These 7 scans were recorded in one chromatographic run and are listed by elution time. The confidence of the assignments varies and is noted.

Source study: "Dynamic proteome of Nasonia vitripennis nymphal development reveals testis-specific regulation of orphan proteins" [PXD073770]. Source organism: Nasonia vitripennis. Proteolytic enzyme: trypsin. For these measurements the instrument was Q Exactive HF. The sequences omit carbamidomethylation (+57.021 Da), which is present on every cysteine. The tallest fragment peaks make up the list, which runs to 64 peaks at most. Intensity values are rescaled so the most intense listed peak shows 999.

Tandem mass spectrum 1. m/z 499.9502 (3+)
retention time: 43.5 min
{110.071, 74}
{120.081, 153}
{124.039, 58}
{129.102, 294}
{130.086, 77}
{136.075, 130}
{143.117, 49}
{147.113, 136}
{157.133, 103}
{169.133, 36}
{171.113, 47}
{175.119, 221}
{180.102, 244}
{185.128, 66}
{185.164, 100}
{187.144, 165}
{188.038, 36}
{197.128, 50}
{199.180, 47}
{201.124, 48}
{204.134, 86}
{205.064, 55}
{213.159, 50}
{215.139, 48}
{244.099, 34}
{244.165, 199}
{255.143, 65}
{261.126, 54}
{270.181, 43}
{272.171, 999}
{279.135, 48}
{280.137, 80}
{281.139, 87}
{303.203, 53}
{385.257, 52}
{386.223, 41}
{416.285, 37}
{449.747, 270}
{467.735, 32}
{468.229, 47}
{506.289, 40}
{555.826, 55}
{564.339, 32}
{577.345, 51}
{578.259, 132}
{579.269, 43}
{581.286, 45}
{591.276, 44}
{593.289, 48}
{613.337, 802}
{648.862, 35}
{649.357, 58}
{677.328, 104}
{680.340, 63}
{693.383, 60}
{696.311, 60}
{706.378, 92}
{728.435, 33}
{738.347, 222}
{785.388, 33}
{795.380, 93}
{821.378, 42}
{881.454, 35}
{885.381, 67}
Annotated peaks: 175.12 is y1; 272.17 is y2; 449.75 is b7^2+; 506.29 is b8^2+; 555.83 is b9^2+; 613.34 is b10^2+; 255.14 is y2-NH3; 881.45 is b7-NH3; 136.08 is imm Y
Matches: {"RRPPYIDIVDPR at M+1": "more likely than not, 75%"}

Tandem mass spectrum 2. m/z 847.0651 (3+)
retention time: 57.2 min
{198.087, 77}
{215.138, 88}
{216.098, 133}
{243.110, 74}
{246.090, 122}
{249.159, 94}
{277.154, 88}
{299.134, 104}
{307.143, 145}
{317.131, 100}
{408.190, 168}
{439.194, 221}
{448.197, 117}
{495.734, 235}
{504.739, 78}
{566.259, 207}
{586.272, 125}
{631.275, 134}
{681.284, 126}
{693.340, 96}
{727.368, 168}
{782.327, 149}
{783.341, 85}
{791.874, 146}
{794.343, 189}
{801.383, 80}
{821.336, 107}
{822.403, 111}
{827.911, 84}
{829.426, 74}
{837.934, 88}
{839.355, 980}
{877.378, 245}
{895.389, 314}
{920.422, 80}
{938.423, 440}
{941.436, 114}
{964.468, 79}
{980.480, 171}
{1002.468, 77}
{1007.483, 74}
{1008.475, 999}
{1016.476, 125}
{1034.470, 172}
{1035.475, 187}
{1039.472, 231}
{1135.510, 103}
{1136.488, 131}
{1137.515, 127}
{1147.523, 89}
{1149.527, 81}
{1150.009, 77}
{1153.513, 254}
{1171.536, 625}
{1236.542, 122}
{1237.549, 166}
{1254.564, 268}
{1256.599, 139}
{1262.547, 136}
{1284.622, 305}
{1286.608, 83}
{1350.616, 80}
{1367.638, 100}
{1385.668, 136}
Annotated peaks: 307.14 is y2; 408.19 is y3; 566.26 is y5; 681.28 is y6; 782.33 is y7; 839.36 is y8; 938.42 is y9; 1039.47 is y10; 1153.51 is y11; 1254.56 is y12; 1367.64 is y13; 822.40 is y15^2+; 631.28 is b6; 794.34 is b7; 895.39 is b8; 448.20 is b8^2+; 1008.48 is b9; 504.74 is b9^2+; 1171.54 is b10; 586.27 is b10^2+; 1284.62 is b11; 1385.67 is b12; 693.34 is b12^2+; 821.34 is y8-H2O; 920.42 is y9-H2O; 1135.51 is y11-H2O; 1136.49 is y11-NH3; 1236.54 is y12-H2O; 1350.62 is y13-NH3; 1002.47 is y18-H2O^2+; 877.38 is b8-H2O; 439.19 is b8-H2O^2+; 495.73 is b9-H2O^2+; 791.87 is b14-H2O^2+; 980.48 is a9; 198.09 is internal TN-H2O; 215.14 is internal TI; 216.10 is internal TN; 249.16 is internal IY-CO; 277.15 is internal IY; 1237.55 is y12-H2O isotope
Matches: {"RSDTGNYTIYLTNTVGTDSATCK at M+1": "almost certain, 99%"}
Elemental formula: C105H168N30O41S
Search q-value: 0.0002

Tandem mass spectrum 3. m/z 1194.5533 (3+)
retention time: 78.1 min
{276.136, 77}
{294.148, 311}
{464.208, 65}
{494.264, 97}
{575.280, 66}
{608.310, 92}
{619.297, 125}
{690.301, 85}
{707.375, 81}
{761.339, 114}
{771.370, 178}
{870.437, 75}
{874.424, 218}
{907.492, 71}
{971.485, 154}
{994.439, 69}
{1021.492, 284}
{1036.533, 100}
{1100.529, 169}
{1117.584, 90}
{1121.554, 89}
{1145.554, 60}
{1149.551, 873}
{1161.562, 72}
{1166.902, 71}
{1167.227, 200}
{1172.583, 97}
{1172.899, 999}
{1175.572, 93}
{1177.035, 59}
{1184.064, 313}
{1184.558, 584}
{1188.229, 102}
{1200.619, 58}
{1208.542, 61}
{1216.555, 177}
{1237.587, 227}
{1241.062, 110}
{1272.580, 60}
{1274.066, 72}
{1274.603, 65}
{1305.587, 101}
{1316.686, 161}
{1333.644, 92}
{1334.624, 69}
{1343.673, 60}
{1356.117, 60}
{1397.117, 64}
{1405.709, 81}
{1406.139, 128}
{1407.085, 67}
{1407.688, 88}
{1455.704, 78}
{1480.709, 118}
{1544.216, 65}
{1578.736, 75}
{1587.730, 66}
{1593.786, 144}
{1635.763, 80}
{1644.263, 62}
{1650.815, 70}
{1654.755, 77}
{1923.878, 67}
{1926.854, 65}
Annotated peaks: 1100.53 is y9; 619.30 is b5; 1923.88 is b19
Matches: {"DQIVYGGGAAEISCSLACAAGADQISSLEQYAFR at M+3": "less likely, 25%", "DQ[+0.9840]IVYGGGAAEISCSLACAAGADQISSLEQYAFR at M+2": "less likely, 15%", "DQIVYGGGAAEISCSLACAAGADQ[+0.9840]ISSLEQYAFR at M+2": "less likely, 10%"}
A deamidated peptide is hard to tell from a heavier isotope of the unmodified one.

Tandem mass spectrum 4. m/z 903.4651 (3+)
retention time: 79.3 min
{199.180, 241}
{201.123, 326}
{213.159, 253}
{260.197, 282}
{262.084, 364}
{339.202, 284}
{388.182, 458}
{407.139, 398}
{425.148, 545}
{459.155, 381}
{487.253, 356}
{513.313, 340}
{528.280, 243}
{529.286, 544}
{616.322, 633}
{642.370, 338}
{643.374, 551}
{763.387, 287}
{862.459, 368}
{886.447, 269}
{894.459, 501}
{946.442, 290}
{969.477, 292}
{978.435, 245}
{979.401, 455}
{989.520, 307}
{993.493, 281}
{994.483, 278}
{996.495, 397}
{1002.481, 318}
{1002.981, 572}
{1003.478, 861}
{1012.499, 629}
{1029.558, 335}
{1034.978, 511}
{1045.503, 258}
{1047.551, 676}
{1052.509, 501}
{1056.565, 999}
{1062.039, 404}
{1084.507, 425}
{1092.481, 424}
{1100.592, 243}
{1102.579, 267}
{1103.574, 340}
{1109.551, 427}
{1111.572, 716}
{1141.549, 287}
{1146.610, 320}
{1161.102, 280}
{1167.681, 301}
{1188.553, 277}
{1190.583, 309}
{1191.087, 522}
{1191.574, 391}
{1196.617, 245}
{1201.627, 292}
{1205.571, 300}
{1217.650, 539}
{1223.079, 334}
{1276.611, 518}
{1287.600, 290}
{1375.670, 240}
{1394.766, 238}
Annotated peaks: 1056.57 is y10; 1394.77 is y13; 1012.50 is y18^2+; 1062.04 is y19^2+; 1111.57 is y20^2+; 1161.10 is y21^2+; 1196.62 is y22^2+; 388.18 is b4; 487.25 is b5; 1003.48 is y18-H2O^2+; 1102.58 is y20-H2O^2+; 339.20 is internal PIQ
Matches: {"TSQAVVVSLYEDPIQPQQAASVVEK with a sodium ion in place of a proton (+21.982 Da); the site is not settled": "about even, 40%"}

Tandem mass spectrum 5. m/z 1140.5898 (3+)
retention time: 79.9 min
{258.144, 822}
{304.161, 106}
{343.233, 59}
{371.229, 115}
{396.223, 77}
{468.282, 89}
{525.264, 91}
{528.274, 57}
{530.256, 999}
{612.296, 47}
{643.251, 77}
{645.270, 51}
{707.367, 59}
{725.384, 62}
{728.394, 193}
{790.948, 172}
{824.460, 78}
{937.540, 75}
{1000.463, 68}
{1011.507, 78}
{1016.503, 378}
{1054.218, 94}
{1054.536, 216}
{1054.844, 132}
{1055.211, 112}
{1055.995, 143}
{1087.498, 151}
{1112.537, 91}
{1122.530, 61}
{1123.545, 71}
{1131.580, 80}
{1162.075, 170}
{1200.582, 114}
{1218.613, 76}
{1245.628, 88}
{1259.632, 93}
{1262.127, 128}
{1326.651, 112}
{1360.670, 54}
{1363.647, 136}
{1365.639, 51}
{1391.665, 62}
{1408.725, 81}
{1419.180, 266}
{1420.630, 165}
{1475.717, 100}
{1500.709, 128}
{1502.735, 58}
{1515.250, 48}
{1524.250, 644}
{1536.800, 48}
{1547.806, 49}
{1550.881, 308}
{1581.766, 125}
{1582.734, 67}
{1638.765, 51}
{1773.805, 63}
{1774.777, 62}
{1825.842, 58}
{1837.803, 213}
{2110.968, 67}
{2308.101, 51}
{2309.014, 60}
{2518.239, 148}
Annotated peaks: 304.16 is y2; 530.26 is y4; 1000.46 is y9; 1087.50 is y10; 1200.58 is y11; 1363.65 is y12; 1500.71 is y13; 1825.84 is y16; 2110.97 is y19; 1056.00 is y19^2+; 1112.54 is y20^2+; 1162.08 is y21^2+; 1218.61 is y22^2+; 1262.13 is y23^2+; 1326.65 is y24^2+; 1419.18 is y26^2+; 1475.72 is y27^2+; 1524.25 is y28^2+; 258.14 is b3; 371.23 is b4; 468.28 is b5; 1515.25 is y28-H2O^2+; 343.23 is a4; 396.22 is internal PLGQ; 525.26 is internal PLGQE; 612.30 is internal PLGQES
Matches: {"SGILPLGQESIVIGEVSTHHYISGANLDPEER at M+2": "almost certain, 99%"}
Elemental formula: C149H237N41O51
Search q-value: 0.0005

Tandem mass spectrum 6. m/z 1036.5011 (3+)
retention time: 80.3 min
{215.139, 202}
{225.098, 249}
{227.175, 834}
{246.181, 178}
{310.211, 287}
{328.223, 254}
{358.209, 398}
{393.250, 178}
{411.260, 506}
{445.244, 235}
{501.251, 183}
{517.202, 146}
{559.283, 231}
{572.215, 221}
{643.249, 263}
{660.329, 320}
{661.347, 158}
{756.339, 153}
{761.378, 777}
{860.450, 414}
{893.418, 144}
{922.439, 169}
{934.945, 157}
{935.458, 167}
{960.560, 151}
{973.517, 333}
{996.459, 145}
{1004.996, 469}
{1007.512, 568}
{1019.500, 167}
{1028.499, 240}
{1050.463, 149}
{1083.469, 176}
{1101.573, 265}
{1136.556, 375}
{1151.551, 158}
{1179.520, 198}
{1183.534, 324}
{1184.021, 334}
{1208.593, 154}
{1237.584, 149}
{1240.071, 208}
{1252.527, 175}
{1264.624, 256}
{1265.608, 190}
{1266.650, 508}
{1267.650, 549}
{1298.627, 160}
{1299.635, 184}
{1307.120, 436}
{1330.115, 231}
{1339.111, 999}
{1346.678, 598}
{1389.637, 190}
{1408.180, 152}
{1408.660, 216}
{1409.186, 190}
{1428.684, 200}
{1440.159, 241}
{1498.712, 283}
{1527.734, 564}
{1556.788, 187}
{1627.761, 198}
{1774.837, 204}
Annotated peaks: 358.21 is y3; 445.24 is y4; 559.28 is y5; 660.33 is y6; 761.38 is y7; 860.45 is y8; 1007.51 is y9; 1136.56 is y10; 1264.62 is y11; 1498.71 is y13; 1627.76 is y14; 1774.84 is y15; 1183.53 is y20^2+; 1240.07 is y21^2+; 1339.11 is y23^2+; 1389.64 is y24^2+; 1440.16 is y25^2+; 227.18 is b2; 328.22 is b3; 1307.12 is y23-CH4SO^2+; 1330.12 is y23-H2O^2+; 310.21 is b3-H2O; 411.26 is b4-H2O; 1265.61 is b22-NH3^2+; 215.14 is internal LT; 225.10 is internal SH
Matches: {"LLTTPTLGYM[+15.9949]SHFESFQEFVTTNSPNK at M+2": "almost certain, 98%"}
Elemental formula: C140H209N33O45S
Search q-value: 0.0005

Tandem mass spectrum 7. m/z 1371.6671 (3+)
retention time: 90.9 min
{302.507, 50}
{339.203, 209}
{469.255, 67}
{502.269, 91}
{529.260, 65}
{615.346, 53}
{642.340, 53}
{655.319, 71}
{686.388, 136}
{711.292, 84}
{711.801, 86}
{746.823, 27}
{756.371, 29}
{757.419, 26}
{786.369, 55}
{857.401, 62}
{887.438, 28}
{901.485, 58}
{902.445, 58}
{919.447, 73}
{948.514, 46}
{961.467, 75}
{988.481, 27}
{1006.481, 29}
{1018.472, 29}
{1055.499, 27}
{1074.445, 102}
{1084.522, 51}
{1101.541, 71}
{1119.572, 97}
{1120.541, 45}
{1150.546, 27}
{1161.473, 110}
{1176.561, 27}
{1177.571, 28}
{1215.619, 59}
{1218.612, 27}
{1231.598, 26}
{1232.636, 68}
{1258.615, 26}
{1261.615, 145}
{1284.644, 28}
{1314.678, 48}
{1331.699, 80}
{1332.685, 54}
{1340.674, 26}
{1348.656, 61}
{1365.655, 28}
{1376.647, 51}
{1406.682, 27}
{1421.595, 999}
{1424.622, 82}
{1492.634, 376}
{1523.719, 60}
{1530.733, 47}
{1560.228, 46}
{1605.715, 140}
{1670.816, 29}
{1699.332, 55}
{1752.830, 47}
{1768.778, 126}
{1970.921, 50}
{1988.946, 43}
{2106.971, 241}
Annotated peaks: 469.26 is y3; 655.32 is y5; 786.37 is y6; 857.40 is y7; 1074.45 is y9; 1161.47 is y10; 1421.60 is y12; 711.29 is y12^2+; 1492.63 is y13; 746.82 is y13^2+; 1605.72 is y14; 1768.78 is y15; 2106.97 is y18; 1261.62 is y36^3+; 529.26 is b6; 642.34 is b7; 919.45 is b9; 1006.48 is b10; 1119.57 is b11; 1232.64 is b12; 1331.70 is b13; 988.48 is b10-H2O; 1101.54 is b11-H2O; 1215.62 is b12-NH3; 1314.68 is b13-NH3; 1988.95 is b21-NH3; 1365.66 is precursor-NH3^3+; 339.20 is internal PLQ; 615.35 is internal PLQYL; 686.39 is internal PLQYLA
Matches: {"LTDAGAINYSIIVSATASDAAPLQYLAPYSGCAMGEFFR at M+1": "highly likely, 90%"}
Elemental formula: C184H279N45O58S2
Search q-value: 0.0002
Protein's organism: Nasonia vitripennis